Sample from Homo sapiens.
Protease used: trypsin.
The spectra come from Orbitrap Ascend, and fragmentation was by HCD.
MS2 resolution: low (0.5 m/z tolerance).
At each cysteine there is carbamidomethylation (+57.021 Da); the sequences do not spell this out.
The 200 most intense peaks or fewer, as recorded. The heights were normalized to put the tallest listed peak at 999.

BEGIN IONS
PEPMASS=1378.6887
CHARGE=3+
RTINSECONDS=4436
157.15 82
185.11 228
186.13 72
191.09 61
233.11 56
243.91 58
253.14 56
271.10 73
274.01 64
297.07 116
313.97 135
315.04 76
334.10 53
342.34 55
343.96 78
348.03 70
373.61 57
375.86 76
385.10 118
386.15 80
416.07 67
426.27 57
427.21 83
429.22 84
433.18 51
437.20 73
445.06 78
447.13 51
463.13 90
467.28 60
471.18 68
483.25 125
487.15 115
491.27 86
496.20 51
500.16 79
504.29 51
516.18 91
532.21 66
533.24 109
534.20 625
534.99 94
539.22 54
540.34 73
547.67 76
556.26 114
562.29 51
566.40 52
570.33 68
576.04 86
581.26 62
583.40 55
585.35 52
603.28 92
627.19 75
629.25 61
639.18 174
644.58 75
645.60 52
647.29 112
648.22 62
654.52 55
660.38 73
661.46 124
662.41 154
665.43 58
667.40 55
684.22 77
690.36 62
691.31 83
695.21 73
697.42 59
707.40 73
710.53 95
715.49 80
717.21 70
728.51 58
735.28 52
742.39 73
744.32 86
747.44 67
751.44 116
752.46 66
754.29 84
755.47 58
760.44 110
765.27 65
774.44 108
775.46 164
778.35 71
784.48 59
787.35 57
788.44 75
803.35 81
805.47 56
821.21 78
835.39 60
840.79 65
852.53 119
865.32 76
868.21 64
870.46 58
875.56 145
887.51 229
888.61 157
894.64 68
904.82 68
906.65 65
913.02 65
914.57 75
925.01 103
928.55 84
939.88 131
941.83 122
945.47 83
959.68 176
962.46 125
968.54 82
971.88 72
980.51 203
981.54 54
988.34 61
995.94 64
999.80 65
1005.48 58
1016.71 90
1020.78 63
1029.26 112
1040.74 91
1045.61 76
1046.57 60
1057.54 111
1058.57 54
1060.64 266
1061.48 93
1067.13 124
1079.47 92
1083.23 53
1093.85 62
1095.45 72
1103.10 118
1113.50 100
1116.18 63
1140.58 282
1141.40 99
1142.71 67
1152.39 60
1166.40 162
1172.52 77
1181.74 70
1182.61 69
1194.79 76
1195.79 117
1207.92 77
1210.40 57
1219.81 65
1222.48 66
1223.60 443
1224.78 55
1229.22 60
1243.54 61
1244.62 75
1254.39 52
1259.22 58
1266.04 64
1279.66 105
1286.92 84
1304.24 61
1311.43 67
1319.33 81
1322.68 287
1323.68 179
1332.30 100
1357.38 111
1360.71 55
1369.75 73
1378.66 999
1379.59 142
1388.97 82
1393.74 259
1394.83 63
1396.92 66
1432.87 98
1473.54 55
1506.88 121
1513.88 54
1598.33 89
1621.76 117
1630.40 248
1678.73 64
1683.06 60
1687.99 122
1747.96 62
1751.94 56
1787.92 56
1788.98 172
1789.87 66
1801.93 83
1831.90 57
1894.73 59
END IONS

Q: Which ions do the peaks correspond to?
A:
y3 +HDR[Label:13C(6)15N(4)] 437.20
y4 +P 534.20
y5 +Q 662.41
y6 +L 775.46
y8 +AL 959.68
y9 +T 1060.64
y10 +Y 1223.60
y11 +V 1322.68
y12 +A 1393.74
y13 +L 1506.88
y16 +PAN 1788.98
y21^2+ 1140.58
y23^2+ +VQ 1254.39
y25^2+ +VN 1360.71
y30^2+ 1630.40
y31^2+ +D 1687.99
y33^2+ +DL 1801.93
b4 385.10
b5 +F 532.21
b6 +D 647.29
b7 +L 760.44
b8 +D 875.56
b14 1513.88
b7-18 742.39
a2 157.15
y1 or b2 185.11
b6 13C 648.22
y9 13C 1061.48
y10 13C 1224.78
y11 13C 1323.68
y12 13C 1394.83
y16 13C 1789.87

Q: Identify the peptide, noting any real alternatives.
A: ALEAFDLDPAQWGVNVQPYSGSPANLAVYTALLQPHDR[Label:13C(6)15N(4)], firm

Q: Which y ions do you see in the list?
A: y3, y4, y5, y6, y8, y9, y10, y11, y12, y13, y16, y21, y23, y25, y30, y31 and y33.

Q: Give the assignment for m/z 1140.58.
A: The m/z 1140.58 peak is y21^2+, meaning the last 21 residues (PYSGSPANLAVYTALLQPHDR), charge 2+.

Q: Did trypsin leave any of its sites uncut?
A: There are none.

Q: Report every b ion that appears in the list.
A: b4, b5, b6, b7, b8 and b14.